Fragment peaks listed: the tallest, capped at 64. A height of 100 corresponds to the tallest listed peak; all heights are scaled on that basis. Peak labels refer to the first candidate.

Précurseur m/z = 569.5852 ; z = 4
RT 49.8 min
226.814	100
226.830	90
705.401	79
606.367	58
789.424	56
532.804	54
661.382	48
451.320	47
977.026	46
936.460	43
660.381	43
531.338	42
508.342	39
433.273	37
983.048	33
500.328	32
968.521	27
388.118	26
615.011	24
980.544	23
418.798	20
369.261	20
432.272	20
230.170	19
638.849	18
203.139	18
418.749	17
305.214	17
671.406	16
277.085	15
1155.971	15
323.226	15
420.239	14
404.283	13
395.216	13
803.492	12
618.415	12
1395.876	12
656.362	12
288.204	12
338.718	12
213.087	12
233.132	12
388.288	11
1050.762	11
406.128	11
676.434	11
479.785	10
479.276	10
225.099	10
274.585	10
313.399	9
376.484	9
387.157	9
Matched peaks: 305.214 (cleaved tag); 369.261 (b1++); 418.749 (y4++); 418.798 (b2++); 451.320 (y1); 500.328 (b3++); 532.804 (y6++); 606.367 (b5++); 638.849 (y8++)
ID: (tmtpro)-K(tmtpro)VYPDIDRDNK(tmtpro), 99%
Modified residues: a TMTpro tag on the N-terminus, a TMTpro tag on K1 and a TMTpro tag on K11; Molecular formula: C83[13C]21H170N20[15N]6O29; Bond coverage: 6 of 10; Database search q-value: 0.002; Protein match: Lipoprotein (Bd3634, Q6MHB6); Position in protein: 494-504; Species: Bdellovibrio bacteriovorus; Stretches of unproven order: P4-D5, I6-D7, R8-N10

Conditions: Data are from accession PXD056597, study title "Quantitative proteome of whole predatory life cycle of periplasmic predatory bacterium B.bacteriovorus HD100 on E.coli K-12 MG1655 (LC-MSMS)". Derived from Bdellovibrio bacteriovorus HD100. The peptides result from digestion with trypsin. The instrument used was Orbitrap Fusion Lumos.